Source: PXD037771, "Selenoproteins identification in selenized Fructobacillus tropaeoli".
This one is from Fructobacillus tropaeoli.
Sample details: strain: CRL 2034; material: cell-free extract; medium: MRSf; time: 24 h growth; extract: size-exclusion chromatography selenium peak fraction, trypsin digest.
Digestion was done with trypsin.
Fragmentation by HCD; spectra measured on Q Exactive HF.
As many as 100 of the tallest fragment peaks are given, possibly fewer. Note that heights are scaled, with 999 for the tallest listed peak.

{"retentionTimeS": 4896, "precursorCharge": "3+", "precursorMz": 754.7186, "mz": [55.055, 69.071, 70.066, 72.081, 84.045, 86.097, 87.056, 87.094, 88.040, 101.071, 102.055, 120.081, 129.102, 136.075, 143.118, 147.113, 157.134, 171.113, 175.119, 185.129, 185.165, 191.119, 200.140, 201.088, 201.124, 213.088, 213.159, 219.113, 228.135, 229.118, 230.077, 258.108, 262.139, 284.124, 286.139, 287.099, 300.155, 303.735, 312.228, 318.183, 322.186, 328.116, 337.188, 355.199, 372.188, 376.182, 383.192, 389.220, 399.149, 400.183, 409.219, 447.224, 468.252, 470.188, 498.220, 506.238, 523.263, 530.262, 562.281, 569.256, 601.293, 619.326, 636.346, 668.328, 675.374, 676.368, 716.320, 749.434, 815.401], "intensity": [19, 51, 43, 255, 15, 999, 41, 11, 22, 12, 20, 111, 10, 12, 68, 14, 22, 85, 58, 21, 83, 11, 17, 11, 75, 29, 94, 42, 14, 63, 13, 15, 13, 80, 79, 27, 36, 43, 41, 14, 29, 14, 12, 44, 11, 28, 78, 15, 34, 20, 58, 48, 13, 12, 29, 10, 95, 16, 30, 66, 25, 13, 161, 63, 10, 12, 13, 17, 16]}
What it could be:
* VADPDAVFAIDIGDNIINSFR	0.99
Modifications: none | Elemental formula: C101H156N26O33 | Theoretical neutral mass: 2261.1328 Da | Order taken from the database: V1-A2, F8-N15
Peaks accounted for:
  175.119 y1
  322.186 y2
  409.219 y3
  523.263 y4
  636.346 y5
  749.434 y6
  171.113 b2
  286.139 b3
  383.192 b4
  498.220 b5
  569.256 b6
  668.328 b7
  506.238 y4-NH3
  143.118 a2
  355.199 a4
  157.134 int. AI-CO
  185.129 int. AI
  191.119 int. FA-CO
  200.140 int. NI-CO
  201.124 int. ID-CO
  213.088 int. DP
  219.113 int. FA
  228.135 int. NI
  229.118 int. ID
  230.077 int. DN
  284.124 int. ADP
  287.099 int. GDN
  300.155 int. AID
  318.183 int. AVF
  328.116 int. DPD
  389.220 int. AVFA
  399.149 int. ADPD
  400.183 int. IGDN
  447.224 int. FAID
  530.262 int. PDAVF
  70.066 imm(P)
  72.081 imm(V)
  86.097 imm(L/I)
  87.056 imm(N)
  88.040 imm(D)
  120.081 imm(F)